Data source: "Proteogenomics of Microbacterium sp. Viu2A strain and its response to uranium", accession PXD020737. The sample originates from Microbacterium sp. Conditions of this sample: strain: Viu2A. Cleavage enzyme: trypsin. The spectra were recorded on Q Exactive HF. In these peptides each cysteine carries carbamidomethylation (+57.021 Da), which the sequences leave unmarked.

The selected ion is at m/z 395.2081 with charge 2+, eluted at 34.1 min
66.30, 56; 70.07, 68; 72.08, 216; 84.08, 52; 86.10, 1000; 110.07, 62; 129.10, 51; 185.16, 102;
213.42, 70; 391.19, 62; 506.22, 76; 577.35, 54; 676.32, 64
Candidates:
* LGLDESR 95%
Chemical formula: C32H56N10O13 | Monoisotopic mass: 788.4028 Da | Backbone bonds with an ion: 3 of 6 | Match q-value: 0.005 | Residues the ladder does not order: G2-L3, E5-R7
Identified fragments:
391.19 → y3
506.22 → y4
676.32 → y6
86.10 → L/I immonium